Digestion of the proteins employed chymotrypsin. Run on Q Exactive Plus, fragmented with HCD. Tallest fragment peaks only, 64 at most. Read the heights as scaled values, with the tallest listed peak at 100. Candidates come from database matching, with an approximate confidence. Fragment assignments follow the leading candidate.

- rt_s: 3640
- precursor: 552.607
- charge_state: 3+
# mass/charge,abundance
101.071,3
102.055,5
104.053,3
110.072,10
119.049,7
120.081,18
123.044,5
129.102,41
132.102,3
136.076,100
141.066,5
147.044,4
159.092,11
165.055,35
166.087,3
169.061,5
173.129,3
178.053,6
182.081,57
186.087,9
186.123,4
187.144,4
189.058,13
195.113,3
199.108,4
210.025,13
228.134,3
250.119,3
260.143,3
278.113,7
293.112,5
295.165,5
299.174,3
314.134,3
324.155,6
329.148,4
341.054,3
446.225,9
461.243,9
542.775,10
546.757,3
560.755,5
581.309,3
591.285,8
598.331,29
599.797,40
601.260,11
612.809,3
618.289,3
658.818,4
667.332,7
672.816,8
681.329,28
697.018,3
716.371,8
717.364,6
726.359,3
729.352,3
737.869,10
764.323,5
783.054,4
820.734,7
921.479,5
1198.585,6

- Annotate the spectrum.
  y1 +Y at 182.081; y2 +L at 295.165; b5 at 598.331; b8 +PPE at 921.479; b8²⁺ at 461.243; b9²⁺ +Y at 542.775; b10 +N at 1198.585; b10²⁺ at 599.797; b11²⁺ +Y at 681.329; b12²⁺ +L at 737.869; b5-NH3 at 581.309; b10-NH3²⁺ at 591.285; b11-NH3²⁺ at 672.816; b12-NH3²⁺ at 729.352; internal-PP at 195.113; internal-PT at 199.108; internal-YN-CO at 250.119; internal-YN at 278.113; internal-EY at 293.112; internal-PTD at 314.134; internal-PPE at 324.155; internal-PPEYN at 601.260; internal-PPEYNY at 764.323; immonium E at 102.055; immonium Y at 136.076

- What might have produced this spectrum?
  KRPTDPPEYNYLY
Reliability: high